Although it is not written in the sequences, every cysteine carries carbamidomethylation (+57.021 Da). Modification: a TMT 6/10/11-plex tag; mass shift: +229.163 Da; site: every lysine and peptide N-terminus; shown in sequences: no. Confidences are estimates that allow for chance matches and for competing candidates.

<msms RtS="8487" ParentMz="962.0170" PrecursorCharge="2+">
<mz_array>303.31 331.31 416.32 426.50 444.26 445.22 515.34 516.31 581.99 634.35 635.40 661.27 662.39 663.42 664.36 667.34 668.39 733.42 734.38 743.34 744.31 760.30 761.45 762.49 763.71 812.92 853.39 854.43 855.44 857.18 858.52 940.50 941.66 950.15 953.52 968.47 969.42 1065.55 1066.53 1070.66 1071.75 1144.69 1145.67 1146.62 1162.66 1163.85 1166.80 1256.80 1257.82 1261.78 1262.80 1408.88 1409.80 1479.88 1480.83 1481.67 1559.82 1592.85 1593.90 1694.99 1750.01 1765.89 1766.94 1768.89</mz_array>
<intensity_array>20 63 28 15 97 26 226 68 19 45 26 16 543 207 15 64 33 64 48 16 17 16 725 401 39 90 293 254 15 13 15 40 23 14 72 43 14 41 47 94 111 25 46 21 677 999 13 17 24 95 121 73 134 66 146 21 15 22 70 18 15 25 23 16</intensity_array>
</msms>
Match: TIAFVPPDGEFTLMR, 99%
Molecular formula: C86[13C]4H140N19[15N]O24S
Monoisotopic mass: 1922.0175 Da
Precursor mass error: +1.0 ppm
Share of listed intensity explained: 61%
From protein: AP-2 complex subunit mu (PAPYR_3855, A0ABQ8ULR8)
Position in protein: 255-269
Precursor neutral mass: 1922.019 Da
Fragment assignments:
b1: 331.31
a2: 416.32
b2: 444.26
b2 13C: 445.22
b3: 515.34
b3 13C: 516.31
a4: 634.35
b4: 662.39
b4 13C: 663.42
y5: 667.34
y5 13C: 668.39
a5: 733.42
b5: 761.45
b5 13C: 762.49
y7: 853.39
b6: 858.52
y8: 968.47
y8 13C: 969.42
y9: 1065.55
b8: 1070.66
y10-H2O: 1144.69
y10-NH3: 1145.67
y10-NH3 13C: 1146.62
y10: 1162.66
y11: 1261.78
y12: 1408.88
y13: 1479.88
y14: 1592.85

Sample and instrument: Sample source (organism): Paratrimastix pyriformis. Sample details: material: cells; tmt channels: differential centrifugation subcellular fractions (LOPIT). The protease here was trypsin. Instrument = Orbitrap Fusion; fragmentation = CID. MS2 resolution: low (0.5 m/z tolerance).